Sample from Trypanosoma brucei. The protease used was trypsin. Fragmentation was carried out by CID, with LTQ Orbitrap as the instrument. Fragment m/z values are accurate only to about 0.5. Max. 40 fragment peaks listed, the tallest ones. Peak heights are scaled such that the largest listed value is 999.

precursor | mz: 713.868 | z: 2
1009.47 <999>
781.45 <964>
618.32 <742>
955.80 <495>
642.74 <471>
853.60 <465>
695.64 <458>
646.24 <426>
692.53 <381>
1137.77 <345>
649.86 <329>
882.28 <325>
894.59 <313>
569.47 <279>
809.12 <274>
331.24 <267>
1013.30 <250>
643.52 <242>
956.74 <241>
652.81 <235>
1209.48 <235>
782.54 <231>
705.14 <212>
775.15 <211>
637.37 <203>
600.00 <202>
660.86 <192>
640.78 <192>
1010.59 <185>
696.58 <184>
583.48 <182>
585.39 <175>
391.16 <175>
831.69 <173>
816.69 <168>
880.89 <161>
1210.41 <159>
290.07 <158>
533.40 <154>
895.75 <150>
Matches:
#1 AAFQDIYTDALAK, probability 99%
Chemical formula: C65H99N15O21
Share of listed intensity explained: 55%
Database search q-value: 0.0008
Protein: PSP1 C-terminal domain-containing protein (Tb10.6k15.1070, Q38A41)
Position in protein: 478-490
Species: Trypanosoma brucei
Neutral mass: 1425.721 Da
Peak annotations: 1009.47 -> y(9); 781.45 -> y(7); 618.32 -> y(6); 642.74 -> y(11)²⁺; 646.24 -> b(6); 1137.77 -> y(10); 894.59 -> y(8); 569.47 -> y(10)²⁺; 809.12 -> b(7); 331.24 -> y(3); 1209.48 -> b(11); 782.54 -> y(7) 13C; 705.14 -> prec-H2O²⁺; 1010.59 -> y(9) 13C; 391.16 -> y(7)²⁺; 1210.41 -> b(11) 13C; 290.07 -> b(3); 533.40 -> b(5); 895.75 -> y(8) 13C